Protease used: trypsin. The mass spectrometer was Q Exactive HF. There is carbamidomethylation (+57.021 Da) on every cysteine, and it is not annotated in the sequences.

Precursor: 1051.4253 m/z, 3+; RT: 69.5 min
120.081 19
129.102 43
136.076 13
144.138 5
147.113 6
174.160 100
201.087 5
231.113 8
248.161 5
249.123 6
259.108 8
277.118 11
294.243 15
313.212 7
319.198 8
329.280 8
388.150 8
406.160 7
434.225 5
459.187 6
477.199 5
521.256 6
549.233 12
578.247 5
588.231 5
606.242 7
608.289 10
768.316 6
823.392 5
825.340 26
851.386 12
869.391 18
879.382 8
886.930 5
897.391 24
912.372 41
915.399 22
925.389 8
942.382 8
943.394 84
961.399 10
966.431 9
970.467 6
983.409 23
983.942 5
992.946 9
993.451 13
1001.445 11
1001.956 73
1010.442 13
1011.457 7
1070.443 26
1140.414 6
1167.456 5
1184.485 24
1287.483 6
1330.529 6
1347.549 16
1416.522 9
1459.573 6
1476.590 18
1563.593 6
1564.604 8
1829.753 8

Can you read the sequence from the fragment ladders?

Converting the precursor at m/z 1051.4253 (3+) to neutral mass gives 3151.254 Da.

The y ladder begins at 19.018 (water plus a proton) and is read from the C-terminus:
y1 147.113: +128.095 = K
y2 248.161: +101.048 = T
y3 319.198: +71.037 = A
y4 434.225: +115.027 = D
y5 521.256: +87.031 = S
y6 608.289: +87.033 = S
y7 768.316: +160.027 = C(+57.02)
y8 825.340: +57.024 = G
y9 912.372: +87.032 = S
y10 983.409: +71.037 = A
y11 1070.443: +87.034 = S
y12 1184.485: +114.042 = N
y13 1347.549: +163.064 = Y
y14 1476.590: +129.041 = E
Between the last y ion and the whole peptide (MH+): 1675.67 = a stretch of undetermined residues

b series, read from the N-terminus, starting from a proton (1.007):
b2 277.118: +276.111 = a gap (could be E + F, in either order)
b3 406.160: +129.042 = E
b4 477.199: +71.039 = A
b5 606.242: +129.043 = E
b? 1140.414: +534.172 = a stretch of undetermined residues
b? 1287.483: +147.069 = F
b? 1416.522: +129.039 = E
b? 1563.593: +147.071 = F

Across the two ladders, b 1563.593 to the complement of y 1476.590: 113.09 = L/I

So far the sequence reads <276.111>EAE<534.172>FEFLEYNSASGCSSDATK, with masses in place of the unread parts. Each L may be isoleucine.

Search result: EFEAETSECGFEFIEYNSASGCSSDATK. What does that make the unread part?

EF accounts for the 276.111 gap (calc. 276.111).
TSEC[Carbamidomethyl]G accounts for the 534.172 gap (calc. 534.174).
Whole peptide: calculated 3151.255 Da, measured 3151.254.

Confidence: 0.99
Matched peaks: imm F 120.08 | y1-H2O 129.10 | imm Y 136.08 | y1 147.11 | y2 248.16 | a2 249.12 | b2-H2O 259.11 | b2 277.12 | y3 319.20 | b3-H2O 388.15 | b3 406.16 | y4 434.23 | b4-H2O 459.19 | b4 477.20 | y5 521.26 | a5 578.25 | b5-H2O 588.23 | b5 606.24 | y6 608.29 | y7 768.32 | y8 825.34 | y9 912.37 | y10 983.41 | y11 1070.44 | b10 1140.41 | y12-NH3 1167.46 | y12 1184.49 | b11 1287.48 | y13-NH3 1330.53 | y13 1347.55 | b12 1416.52 | y14-NH3 1459.57 | y14 1476.59 | b13 1563.59 | b13 iso1 1564.60